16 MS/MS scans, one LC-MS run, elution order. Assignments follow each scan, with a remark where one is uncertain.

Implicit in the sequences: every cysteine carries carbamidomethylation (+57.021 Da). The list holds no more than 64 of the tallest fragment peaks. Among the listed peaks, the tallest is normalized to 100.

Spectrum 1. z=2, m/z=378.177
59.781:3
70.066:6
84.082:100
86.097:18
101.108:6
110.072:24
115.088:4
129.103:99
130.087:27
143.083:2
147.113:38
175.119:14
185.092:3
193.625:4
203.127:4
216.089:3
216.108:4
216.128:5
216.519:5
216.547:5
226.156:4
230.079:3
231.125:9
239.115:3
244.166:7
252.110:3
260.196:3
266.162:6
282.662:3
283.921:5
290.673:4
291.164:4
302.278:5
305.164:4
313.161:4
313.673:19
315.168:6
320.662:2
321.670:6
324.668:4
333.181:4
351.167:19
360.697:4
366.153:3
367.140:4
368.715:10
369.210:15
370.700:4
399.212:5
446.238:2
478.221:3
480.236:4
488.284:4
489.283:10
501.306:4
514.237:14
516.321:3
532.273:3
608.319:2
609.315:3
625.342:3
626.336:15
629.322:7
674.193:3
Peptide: unassigned

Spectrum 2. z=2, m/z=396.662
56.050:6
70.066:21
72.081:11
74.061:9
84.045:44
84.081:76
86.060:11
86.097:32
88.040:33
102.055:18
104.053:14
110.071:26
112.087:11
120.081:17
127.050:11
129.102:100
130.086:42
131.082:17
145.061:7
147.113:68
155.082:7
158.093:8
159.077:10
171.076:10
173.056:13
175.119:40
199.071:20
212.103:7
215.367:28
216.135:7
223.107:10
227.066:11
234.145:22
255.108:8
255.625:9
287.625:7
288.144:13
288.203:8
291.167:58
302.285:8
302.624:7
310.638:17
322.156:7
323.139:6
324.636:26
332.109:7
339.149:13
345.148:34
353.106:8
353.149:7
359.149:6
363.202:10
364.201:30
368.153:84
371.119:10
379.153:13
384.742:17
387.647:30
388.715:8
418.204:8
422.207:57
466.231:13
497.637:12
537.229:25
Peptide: none found

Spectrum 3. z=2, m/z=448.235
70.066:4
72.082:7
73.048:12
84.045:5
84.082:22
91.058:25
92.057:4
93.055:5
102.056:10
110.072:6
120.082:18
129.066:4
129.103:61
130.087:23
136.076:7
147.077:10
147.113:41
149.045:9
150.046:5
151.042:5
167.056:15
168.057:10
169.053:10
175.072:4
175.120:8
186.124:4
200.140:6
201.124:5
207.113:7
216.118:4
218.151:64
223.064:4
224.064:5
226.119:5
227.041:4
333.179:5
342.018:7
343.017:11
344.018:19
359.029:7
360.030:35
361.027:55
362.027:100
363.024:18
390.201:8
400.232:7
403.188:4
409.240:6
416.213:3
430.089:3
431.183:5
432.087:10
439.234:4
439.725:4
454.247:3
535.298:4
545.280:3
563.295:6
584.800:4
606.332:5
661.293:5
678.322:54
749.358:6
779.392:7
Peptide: RAATYDAK
Chance of being right: 75%
Assigned peaks:
70.066:4 <unknown>
72.082:7 <unknown>
73.048:12 <unknown>
84.045:5 <unknown>
84.082:22 <immonium K-NH3>
91.058:25 <unknown>
92.057:4 <unknown>
93.055:5 <unknown>
102.056:10 <unknown>
110.072:6 <unknown>
120.082:18 <unknown>
129.066:4 <unknown>
129.103:61 <y1-H2O+>
130.087:23 <y1-NH3+>
136.076:7 <immonium Y>
147.077:10 <unknown>
147.113:41 <y1+>
149.045:9 <unknown>
150.046:5 <unknown>
151.042:5 <unknown>
167.056:15 <unknown>
168.057:10 <unknown>
169.053:10 <unknown>
175.072:4 <unknown>
175.120:8 <unknown>
186.124:4 <unknown>
200.140:6 <y2-H2O+>
201.124:5 <y2-NH3+>
207.113:7 <unknown>
216.118:4 <unknown>
218.151:64 <y2+>
223.064:4 <unknown>
224.064:5 <unknown>
226.119:5 <unknown>
227.041:4 <unknown>
333.179:5 <y3+>
342.018:7 <unknown>
343.017:11 <unknown>
344.018:19 <unknown>
359.029:7 <unknown>
360.030:35 <unknown>
361.027:55 <unknown>
362.027:100 <unknown>
363.024:18 <unknown>
390.201:8 <unknown>
400.232:7 <b4+>
403.188:4 <unknown>
409.240:6 <unknown>
416.213:3 <unknown>
430.089:3 <unknown>
431.183:5 <unknown>
432.087:10 <unknown>
439.234:4 <precursor-H2O++>
439.725:4 <precursor-NH3++>
454.247:3 <unknown>
535.298:4 <a5+>
545.280:3 <b5-H2O+>
563.295:6 <b5+>
584.800:4 <unknown>
606.332:5 <unknown>
661.293:5 <b6-NH3+>
678.322:54 <b6+>
749.358:6 <b7+>
779.392:7 <unknown>

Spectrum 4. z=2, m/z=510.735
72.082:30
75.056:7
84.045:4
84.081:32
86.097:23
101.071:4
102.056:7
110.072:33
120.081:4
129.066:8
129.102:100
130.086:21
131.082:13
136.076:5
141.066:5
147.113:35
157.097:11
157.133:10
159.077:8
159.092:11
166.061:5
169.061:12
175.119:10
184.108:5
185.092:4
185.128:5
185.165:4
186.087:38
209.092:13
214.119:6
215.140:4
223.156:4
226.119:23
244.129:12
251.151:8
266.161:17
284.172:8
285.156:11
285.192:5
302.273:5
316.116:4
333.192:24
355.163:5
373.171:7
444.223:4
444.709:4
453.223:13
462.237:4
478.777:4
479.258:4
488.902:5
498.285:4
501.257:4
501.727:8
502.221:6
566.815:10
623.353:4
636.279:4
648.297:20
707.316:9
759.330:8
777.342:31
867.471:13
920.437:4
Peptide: DKEGEEWK
Chance of being right: 90%
Assigned peaks:
72.082:30 <unknown>
75.056:7 <unknown>
84.045:4 <immonium E-H2O>
84.081:32 <immonium K-NH3>
86.097:23 <unknown>
101.071:4 <unknown>
102.056:7 <immonium E>
110.072:33 <unknown>
120.081:4 <unknown>
129.066:8 <unknown>
129.102:100 <y1-H2O+>
130.086:21 <y1-NH3+>
131.082:13 <unknown>
136.076:5 <unknown>
141.066:5 <unknown>
147.113:35 <y1+>
157.097:11 <unknown>
157.133:10 <unknown>
159.077:8 <unknown>
159.092:11 <immonium W>
166.061:5 <unknown>
169.061:12 <unknown>
175.119:10 <unknown>
184.108:5 <unknown>
185.092:4 <unknown>
185.128:5 <unknown>
185.165:4 <unknown>
186.087:38 <unknown>
209.092:13 <unknown>
214.119:6 <unknown>
215.140:4 <unknown>
223.156:4 <unknown>
226.119:23 <b2-H2O+>
244.129:12 <b2+>
251.151:8 <unknown>
266.161:17 <unknown>
284.172:8 <unknown>
285.156:11 <unknown>
285.192:5 <unknown>
302.273:5 <unknown>
316.116:4 <int. EGE>
333.192:24 <y2+>
355.163:5 <b3-H2O+>
373.171:7 <b3+>
444.223:4 <y3-H2O+>
444.709:4 <y7-NH3++>
453.223:13 <y7++>
462.237:4 <y3+>
478.777:4 <unknown>
479.258:4 <unknown>
488.902:5 <unknown>
498.285:4 <unknown>
501.257:4 <unknown>
501.727:8 <precursor-H2O++>
502.221:6 <precursor-NH3++>
566.815:10 <unknown>
623.353:4 <unknown>
636.279:4 <unknown>
648.297:20 <y5+>
707.316:9 <unknown>
759.330:8 <y6-H2O+>
777.342:31 <y6+>
867.471:13 <unknown>
920.437:4 <unknown>
Likely co-fragmented peptide: VGGVATDESGK [z=2] - b2+ at 157.097; b3+ at 214.119; y6+ at 636.279; y7+ at 707.316; y10+ at 920.437

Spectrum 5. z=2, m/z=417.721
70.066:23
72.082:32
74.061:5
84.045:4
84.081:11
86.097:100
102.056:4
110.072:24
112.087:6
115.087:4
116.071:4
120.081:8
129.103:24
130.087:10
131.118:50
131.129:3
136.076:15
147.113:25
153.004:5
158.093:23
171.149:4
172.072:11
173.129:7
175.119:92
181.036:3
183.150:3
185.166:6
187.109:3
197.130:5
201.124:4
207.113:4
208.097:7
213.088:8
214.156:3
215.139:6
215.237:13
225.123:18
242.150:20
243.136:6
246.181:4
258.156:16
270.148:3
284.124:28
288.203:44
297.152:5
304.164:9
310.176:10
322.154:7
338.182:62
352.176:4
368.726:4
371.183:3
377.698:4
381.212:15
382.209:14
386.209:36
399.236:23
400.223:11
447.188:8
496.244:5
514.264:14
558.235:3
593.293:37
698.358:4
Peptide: LQPDAYK
Chance of being right: 85%
Assigned peaks:
70.066:23 <immonium P>
72.082:32 <unknown>
74.061:5 <unknown>
84.045:4 <immonium Q-NH3>
84.081:11 <immonium K-NH3>
86.097:100 <immonium L/I>
102.056:4 <unknown>
110.072:24 <unknown>
112.087:6 <unknown>
115.087:4 <unknown>
116.071:4 <unknown>
120.081:8 <unknown>
129.103:24 <y1-H2O+>
130.087:10 <y1-NH3+>
131.118:50 <unknown>
131.129:3 <unknown>
136.076:15 <immonium Y>
147.113:25 <y1+>
153.004:5 <unknown>
158.093:23 <unknown>
171.149:4 <unknown>
172.072:11 <unknown>
173.129:7 <unknown>
175.119:92 <unknown>
181.036:3 <unknown>
183.150:3 <unknown>
185.166:6 <unknown>
187.109:3 <unknown>
197.130:5 <unknown>
201.124:4 <unknown>
207.113:4 <unknown>
208.097:7 <unknown>
213.088:8 <unknown>
214.156:3 <a2+>
215.139:6 <unknown>
215.237:13 <unknown>
225.123:18 <b2-NH3+>
242.150:20 <b2+>
243.136:6 <unknown>
246.181:4 <unknown>
258.156:16 <unknown>
270.148:3 <unknown>
284.124:28 <int. PDA>
288.203:44 <unknown>
297.152:5 <y5++>
304.164:9 <unknown>
310.176:10 <y2+>
322.154:7 <unknown>
338.182:62 <unknown>
352.176:4 <y6-H2O++>
368.726:4 <unknown>
371.183:3 <unknown>
377.698:4 <unknown>
381.212:15 <y3+>
382.209:14 <unknown>
386.209:36 <unknown>
399.236:23 <unknown>
400.223:11 <unknown>
447.188:8 <int. PDAY>
496.244:5 <y4+>
514.264:14 <unknown>
558.235:3 <unknown>
593.293:37 <y5+>
698.358:4 <unknown>

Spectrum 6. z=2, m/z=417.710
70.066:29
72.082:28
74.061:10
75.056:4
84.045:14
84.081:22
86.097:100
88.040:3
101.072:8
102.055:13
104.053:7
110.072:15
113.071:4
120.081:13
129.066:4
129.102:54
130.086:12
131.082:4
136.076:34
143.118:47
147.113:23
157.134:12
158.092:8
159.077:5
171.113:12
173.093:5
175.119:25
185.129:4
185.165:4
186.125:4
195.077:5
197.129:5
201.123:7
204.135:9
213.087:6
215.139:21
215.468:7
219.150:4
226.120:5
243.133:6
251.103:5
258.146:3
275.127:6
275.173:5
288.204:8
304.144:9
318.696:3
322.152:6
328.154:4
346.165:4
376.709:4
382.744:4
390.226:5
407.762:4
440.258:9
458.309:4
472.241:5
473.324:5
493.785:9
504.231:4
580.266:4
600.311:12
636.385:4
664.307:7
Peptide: GIGADVM[Oxidation]R
Chance of being right: 35%
Assigned peaks:
70.066:29 <unknown>
72.082:28 <immonium V>
74.061:10 <unknown>
75.056:4 <unknown>
84.045:14 <unknown>
84.081:22 <unknown>
86.097:100 <immonium L/I>
88.040:3 <immonium D>
101.072:8 <unknown>
102.055:13 <unknown>
104.053:7 <immonium M>
110.072:15 <unknown>
113.071:4 <unknown>
120.081:13 <unknown>
129.066:4 <unknown>
129.102:54 <unknown>
130.086:12 <unknown>
131.082:4 <unknown>
136.076:34 <unknown>
143.118:47 <a2+>
147.113:23 <unknown>
157.134:12 <unknown>
158.092:8 <y1-NH3+>
159.077:5 <unknown>
171.113:12 <b2+>
173.093:5 <unknown>
175.119:25 <y1+>
185.129:4 <unknown>
185.165:4 <unknown>
186.125:4 <unknown>
195.077:5 <unknown>
197.129:5 <unknown>
201.123:7 <unknown>
204.135:9 <unknown>
213.087:6 <unknown>
215.139:21 <unknown>
215.468:7 <unknown>
219.150:4 <unknown>
226.120:5 <unknown>
243.133:6 <unknown>
251.103:5 <unknown>
258.146:3 <unknown>
275.127:6 <unknown>
275.173:5 <unknown>
288.204:8 <unknown>
304.144:9 <y5++>
318.696:3 <unknown>
322.152:6 <y2+>
328.154:4 <unknown>
346.165:4 <unknown>
376.709:4 <unknown>
382.744:4 <unknown>
390.226:5 <unknown>
407.762:4 <unknown>
440.258:9 <unknown>
458.309:4 <unknown>
472.241:5 <unknown>
473.324:5 <unknown>
493.785:9 <unknown>
504.231:4 <unknown>
580.266:4 <unknown>
600.311:12 <y6-CH4SO+>
636.385:4 <unknown>
664.307:7 <y6+>

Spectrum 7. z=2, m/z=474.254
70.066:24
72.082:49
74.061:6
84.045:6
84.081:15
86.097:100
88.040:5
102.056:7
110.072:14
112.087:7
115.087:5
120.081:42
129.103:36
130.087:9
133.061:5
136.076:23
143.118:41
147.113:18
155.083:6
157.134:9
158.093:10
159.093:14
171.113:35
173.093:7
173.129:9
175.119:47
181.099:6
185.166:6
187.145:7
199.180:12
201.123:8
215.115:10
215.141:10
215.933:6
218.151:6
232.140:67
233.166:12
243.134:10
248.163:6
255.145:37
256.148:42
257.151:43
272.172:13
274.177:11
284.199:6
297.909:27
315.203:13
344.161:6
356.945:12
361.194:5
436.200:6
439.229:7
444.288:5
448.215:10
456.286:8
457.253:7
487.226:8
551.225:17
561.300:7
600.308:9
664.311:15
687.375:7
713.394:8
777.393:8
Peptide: VALMSVDGR
Chance of being right: 35%
Assigned peaks:
70.066:24 <unknown>
72.082:49 <immonium V>
74.061:6 <unknown>
84.045:6 <unknown>
84.081:15 <unknown>
86.097:100 <immonium L/I>
88.040:5 <immonium D>
102.056:7 <unknown>
110.072:14 <unknown>
112.087:7 <immonium R-NH3>
115.087:5 <unknown>
120.081:42 <unknown>
129.103:36 <unknown>
130.087:9 <unknown>
133.061:5 <unknown>
136.076:23 <unknown>
143.118:41 <a2+>
147.113:18 <unknown>
155.083:6 <unknown>
157.134:9 <unknown>
158.093:10 <y1-NH3+>
159.093:14 <unknown>
171.113:35 <b2+>
173.093:7 <unknown>
173.129:9 <unknown>
175.119:47 <y1+>
181.099:6 <unknown>
185.166:6 <unknown>
187.145:7 <unknown>
199.180:12 <unknown>
201.123:8 <unknown>
215.115:10 <y2-NH3+>
215.141:10 <unknown>
215.933:6 <unknown>
218.151:6 <unknown>
232.140:67 <y2+>
233.166:12 <unknown>
243.134:10 <unknown>
248.163:6 <unknown>
255.145:37 <unknown>
256.148:42 <unknown>
257.151:43 <unknown>
272.172:13 <unknown>
274.177:11 <unknown>
284.199:6 <b3+>
297.909:27 <unknown>
315.203:13 <unknown>
344.161:6 <unknown>
356.945:12 <unknown>
361.194:5 <unknown>
436.200:6 <unknown>
439.229:7 <unknown>
444.288:5 <unknown>
448.215:10 <unknown>
456.286:8 <unknown>
457.253:7 <unknown>
487.226:8 <unknown>
551.225:17 <unknown>
561.300:7 <unknown>
600.308:9 <unknown>
664.311:15 <y6+>
687.375:7 <unknown>
713.394:8 <unknown>
777.393:8 <y7+>

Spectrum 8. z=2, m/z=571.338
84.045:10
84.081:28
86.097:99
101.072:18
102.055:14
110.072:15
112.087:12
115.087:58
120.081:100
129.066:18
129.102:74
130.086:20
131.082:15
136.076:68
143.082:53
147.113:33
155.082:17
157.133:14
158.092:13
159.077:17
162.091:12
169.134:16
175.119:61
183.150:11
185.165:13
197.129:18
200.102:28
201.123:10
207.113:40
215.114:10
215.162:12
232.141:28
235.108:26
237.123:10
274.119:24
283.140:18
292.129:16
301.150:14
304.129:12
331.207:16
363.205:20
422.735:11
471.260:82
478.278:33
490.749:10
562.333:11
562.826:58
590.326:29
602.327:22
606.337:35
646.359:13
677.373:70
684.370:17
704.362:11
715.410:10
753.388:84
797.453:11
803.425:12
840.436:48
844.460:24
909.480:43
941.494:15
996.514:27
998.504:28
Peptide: RLSPTELIGR
Chance of being right: 75%
Assigned peaks:
84.045:10 <immonium E-H2O>
84.081:28 <unknown>
86.097:99 <immonium L/I>
101.072:18 <unknown>
102.055:14 <immonium E>
110.072:15 <unknown>
112.087:12 <immonium R-NH3>
115.087:58 <unknown>
120.081:100 <unknown>
129.066:18 <unknown>
129.102:74 <unknown>
130.086:20 <unknown>
131.082:15 <unknown>
136.076:68 <unknown>
143.082:53 <unknown>
147.113:33 <unknown>
155.082:17 <unknown>
157.133:14 <unknown>
158.092:13 <y1-NH3+>
159.077:17 <unknown>
162.091:12 <unknown>
169.134:16 <unknown>
175.119:61 <y1+>
183.150:11 <unknown>
185.165:13 <unknown>
197.129:18 <unknown>
200.102:28 <unknown>
201.123:10 <unknown>
207.113:40 <unknown>
215.114:10 <y2-NH3+>
215.162:12 <unknown>
232.141:28 <y2+>
235.108:26 <unknown>
237.123:10 <unknown>
274.119:24 <unknown>
283.140:18 <unknown>
292.129:16 <unknown>
301.150:14 <unknown>
304.129:12 <unknown>
331.207:16 <unknown>
363.205:20 <unknown>
422.735:11 <unknown>
471.260:82 <unknown>
478.278:33 <unknown>
490.749:10 <unknown>
562.333:11 <precursor-H2O++>
562.826:58 <precursor-NH3++>
590.326:29 <unknown>
602.327:22 <unknown>
606.337:35 <unknown>
646.359:13 <unknown>
677.373:70 <unknown>
684.370:17 <b6+>
704.362:11 <unknown>
715.410:10 <unknown>
753.388:84 <unknown>
797.453:11 <b7+>
803.425:12 <unknown>
840.436:48 <unknown>
844.460:24 <unknown>
909.480:43 <unknown>
941.494:15 <unknown>
996.514:27 <unknown>
998.504:28 <unknown>
Likely co-fragmented peptide: AAGTYAQFVGR [z=2] - b2+ at 143.082; b3+ at 200.102; b4+ at 301.150; y3+ at 331.207; y4+ at 478.278; y5+ at 606.337; y6+ at 677.373; y7+ at 840.436; y9+ at 998.504

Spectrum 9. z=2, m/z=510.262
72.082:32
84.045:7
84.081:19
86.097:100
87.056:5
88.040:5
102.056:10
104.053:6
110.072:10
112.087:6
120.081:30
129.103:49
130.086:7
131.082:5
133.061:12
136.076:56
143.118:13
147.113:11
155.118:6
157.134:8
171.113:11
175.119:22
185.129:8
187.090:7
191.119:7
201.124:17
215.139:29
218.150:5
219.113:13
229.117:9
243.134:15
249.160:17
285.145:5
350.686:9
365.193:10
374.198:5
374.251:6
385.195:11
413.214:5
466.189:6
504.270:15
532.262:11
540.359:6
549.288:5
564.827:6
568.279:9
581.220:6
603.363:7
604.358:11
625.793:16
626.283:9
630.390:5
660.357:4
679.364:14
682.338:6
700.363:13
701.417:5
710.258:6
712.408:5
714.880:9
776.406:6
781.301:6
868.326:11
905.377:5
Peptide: no confident match

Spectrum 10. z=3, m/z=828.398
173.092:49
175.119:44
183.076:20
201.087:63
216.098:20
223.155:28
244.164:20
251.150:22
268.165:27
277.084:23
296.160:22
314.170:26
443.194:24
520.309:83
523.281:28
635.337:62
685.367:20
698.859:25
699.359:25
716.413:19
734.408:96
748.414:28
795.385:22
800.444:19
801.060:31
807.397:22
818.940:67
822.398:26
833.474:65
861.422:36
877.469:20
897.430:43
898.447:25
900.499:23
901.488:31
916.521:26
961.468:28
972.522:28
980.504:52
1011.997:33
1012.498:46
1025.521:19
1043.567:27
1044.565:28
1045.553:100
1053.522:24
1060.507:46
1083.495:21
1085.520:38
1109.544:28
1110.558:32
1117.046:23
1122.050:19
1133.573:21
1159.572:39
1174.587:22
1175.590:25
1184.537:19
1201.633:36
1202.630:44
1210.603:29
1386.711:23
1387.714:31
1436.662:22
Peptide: no peptide assigned

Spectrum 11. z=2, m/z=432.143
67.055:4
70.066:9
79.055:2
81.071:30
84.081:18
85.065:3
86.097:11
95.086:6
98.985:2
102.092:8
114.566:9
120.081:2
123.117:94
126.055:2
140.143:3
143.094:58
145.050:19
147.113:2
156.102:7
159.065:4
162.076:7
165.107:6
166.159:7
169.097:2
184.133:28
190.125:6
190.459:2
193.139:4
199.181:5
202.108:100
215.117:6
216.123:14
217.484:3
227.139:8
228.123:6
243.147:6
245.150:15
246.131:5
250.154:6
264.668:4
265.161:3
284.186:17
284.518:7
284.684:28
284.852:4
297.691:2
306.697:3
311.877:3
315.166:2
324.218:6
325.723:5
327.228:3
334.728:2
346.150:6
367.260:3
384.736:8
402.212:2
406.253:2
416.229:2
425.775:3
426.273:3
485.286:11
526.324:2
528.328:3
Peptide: none found

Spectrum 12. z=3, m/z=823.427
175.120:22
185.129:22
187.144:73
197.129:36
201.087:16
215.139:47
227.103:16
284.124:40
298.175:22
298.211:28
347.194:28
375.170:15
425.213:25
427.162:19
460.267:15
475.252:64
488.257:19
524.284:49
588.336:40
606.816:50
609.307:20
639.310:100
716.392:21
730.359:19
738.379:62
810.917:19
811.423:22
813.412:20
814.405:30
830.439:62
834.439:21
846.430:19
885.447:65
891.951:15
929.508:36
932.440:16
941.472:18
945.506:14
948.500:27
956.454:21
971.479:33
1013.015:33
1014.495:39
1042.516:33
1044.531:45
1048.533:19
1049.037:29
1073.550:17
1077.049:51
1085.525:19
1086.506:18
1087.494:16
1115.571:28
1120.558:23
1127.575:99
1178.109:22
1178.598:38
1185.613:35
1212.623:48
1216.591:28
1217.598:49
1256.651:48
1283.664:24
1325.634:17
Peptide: unknown

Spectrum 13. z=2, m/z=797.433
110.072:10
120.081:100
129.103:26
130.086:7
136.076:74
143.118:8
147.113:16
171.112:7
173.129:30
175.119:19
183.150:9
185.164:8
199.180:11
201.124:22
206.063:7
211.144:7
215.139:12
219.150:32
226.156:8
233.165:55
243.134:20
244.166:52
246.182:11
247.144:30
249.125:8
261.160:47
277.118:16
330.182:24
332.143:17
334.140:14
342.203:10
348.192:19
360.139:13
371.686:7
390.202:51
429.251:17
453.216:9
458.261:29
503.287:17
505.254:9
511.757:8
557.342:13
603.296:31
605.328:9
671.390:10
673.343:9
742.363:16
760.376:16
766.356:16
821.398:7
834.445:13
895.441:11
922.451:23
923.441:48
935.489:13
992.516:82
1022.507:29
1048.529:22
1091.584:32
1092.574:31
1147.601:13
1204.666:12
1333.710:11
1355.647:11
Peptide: FIELVGTYNPLATR
Chance of being right: 98%
Assigned peaks:
110.072:10 <unknown>
120.081:100 <immonium F>
129.103:26 <unknown>
130.086:7 <unknown>
136.076:74 <immonium Y>
143.118:8 <unknown>
147.113:16 <unknown>
171.112:7 <unknown>
173.129:30 <unknown>
175.119:19 <y1+>
183.150:9 <int. PL-CO>
185.164:8 <unknown>
199.180:11 <unknown>
201.124:22 <unknown>
206.063:7 <unknown>
211.144:7 <int. PL>
215.139:12 <int. IE-CO>
219.150:32 <unknown>
226.156:8 <unknown>
233.165:55 <a2+>
243.134:20 <int. IE>
244.166:52 <unknown>
246.182:11 <unknown>
247.144:30 <unknown>
249.125:8 <unknown>
261.160:47 <b2+>
277.118:16 <unknown>
330.182:24 <unknown>
332.143:17 <unknown>
334.140:14 <unknown>
342.203:10 <int. ELV>
348.192:19 <unknown>
360.139:13 <unknown>
371.686:7 <unknown>
390.202:51 <b3+>
429.251:17 <unknown>
453.216:9 <unknown>
458.261:29 <unknown>
503.287:17 <b4+>
505.254:9 <unknown>
511.757:8 <unknown>
557.342:13 <y5+>
603.296:31 <unknown>
605.328:9 <unknown>
671.390:10 <y6+>
673.343:9 <unknown>
742.363:16 <unknown>
760.376:16 <unknown>
766.356:16 <unknown>
821.398:7 <unknown>
834.445:13 <y7+>
895.441:11 <unknown>
922.451:23 <unknown>
923.441:48 <unknown>
935.489:13 <y8+>
992.516:82 <y9+>
1022.507:29 <unknown>
1048.529:22 <unknown>
1091.584:32 <y10+>
1092.574:31 <unknown>
1147.601:13 <unknown>
1204.666:12 <y11+>
1333.710:11 <y12+>
1355.647:11 <unknown>

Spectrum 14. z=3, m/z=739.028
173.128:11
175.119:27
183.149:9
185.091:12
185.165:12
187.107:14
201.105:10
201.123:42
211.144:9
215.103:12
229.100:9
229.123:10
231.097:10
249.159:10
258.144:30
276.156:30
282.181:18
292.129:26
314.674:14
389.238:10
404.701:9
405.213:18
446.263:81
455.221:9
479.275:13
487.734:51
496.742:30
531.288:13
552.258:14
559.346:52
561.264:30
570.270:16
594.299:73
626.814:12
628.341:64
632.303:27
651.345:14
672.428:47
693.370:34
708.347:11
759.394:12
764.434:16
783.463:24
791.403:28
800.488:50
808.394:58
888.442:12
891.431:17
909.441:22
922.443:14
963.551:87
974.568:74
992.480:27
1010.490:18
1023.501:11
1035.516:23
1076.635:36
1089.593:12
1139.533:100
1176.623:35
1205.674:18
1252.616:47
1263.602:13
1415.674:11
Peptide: none found
Seems to contain ions of: RGPPADVDTTELYQILGIEK [z=3] - y2+ at 276.156; y3+ at 389.238; y4+ at 446.263; b5+ at 479.275; y5+ at 559.346; b6+ at 594.299; y6+ at 672.428; b7+ at 693.370; y7+ at 800.488; b8+ at 808.394; b9+ at 909.441; y8+ at 963.551; b10+ at 1010.490; y9+ at 1076.635; b11+ at 1139.533; y10+ at 1205.674; b12+ at 1252.616; b13+ at 1415.674

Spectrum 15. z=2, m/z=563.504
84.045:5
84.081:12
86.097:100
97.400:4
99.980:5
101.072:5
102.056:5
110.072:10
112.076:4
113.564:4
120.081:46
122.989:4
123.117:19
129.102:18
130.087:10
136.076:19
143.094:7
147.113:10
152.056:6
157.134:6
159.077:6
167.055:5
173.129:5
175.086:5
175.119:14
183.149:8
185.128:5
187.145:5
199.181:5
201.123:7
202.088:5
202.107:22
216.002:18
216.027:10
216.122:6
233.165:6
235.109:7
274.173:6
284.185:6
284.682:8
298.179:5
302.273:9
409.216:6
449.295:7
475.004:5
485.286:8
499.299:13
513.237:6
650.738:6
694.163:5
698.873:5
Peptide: not identified

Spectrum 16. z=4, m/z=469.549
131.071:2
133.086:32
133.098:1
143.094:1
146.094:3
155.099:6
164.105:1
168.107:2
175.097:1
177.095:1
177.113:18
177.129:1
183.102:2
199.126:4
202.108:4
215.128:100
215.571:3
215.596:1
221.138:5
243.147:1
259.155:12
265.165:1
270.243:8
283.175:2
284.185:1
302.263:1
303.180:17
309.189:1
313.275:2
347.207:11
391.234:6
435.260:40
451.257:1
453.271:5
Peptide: none found

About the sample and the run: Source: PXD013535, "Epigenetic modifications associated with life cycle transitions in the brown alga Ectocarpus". The sample originates from Ectocarpus siliculosus. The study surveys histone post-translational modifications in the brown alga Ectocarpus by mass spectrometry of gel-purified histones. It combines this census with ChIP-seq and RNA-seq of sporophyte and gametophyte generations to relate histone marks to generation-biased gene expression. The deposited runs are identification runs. The sample was digested using trypsin. Run on Q Exactive HF-X, fragmented with HCD.